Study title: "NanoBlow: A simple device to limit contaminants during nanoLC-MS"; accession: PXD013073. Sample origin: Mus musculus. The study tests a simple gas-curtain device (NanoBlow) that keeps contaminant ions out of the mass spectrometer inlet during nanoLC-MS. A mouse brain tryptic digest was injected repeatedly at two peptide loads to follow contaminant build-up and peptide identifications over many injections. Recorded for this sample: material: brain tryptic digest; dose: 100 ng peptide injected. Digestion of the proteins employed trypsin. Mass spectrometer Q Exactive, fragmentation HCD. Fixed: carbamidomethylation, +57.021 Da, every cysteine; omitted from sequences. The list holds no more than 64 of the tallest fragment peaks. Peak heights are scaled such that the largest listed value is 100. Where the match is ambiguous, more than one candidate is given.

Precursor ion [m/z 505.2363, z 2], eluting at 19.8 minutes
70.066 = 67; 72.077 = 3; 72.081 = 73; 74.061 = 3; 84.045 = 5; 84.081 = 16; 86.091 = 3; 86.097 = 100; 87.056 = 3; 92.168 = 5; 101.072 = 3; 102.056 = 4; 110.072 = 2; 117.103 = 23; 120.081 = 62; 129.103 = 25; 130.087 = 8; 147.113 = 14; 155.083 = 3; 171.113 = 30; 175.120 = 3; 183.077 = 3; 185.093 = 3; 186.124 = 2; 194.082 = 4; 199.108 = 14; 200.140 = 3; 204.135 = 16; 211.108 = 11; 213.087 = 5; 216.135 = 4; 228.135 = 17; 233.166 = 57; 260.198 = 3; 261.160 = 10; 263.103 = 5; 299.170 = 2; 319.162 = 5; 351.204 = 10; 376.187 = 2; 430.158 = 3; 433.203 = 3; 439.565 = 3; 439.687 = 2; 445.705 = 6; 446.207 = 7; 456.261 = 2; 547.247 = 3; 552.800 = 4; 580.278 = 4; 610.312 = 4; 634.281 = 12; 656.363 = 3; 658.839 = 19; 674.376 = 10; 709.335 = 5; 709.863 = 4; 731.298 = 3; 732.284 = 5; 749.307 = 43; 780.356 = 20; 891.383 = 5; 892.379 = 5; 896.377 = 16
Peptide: LFDSNNDGK
Match probability: 99%
Mods: none
Calculated monoisotopic mass: 1008.4512 Da
Matched intensity: 50%
Bonds covered: 8 of 8
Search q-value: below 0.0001
From protein: Calbindin (Calb1, P12658)
Species: Mus musculus
Neutral mass: 1008.458 Da
Order not fixed by the main ion series: none
Labelled peaks: 147.113 y1, 204.135 y2, 319.162 y3, 433.203 y4, 547.247 y5, 634.281 y6, 749.307 y7, 896.377 y8, 261.160 b2, 376.187 b3, 129.103 y1-H2O, 130.087 y1-NH3, 186.124 y2-H2O, 731.298 y7-H2O, 732.284 y7-NH3, 439.687 y8-H2O(2+), 233.166 a2, 263.103 int(FD), 84.081 Imm-K-NH3, 86.097 Imm-L/I, 87.056 Imm-N, 120.081 Imm-F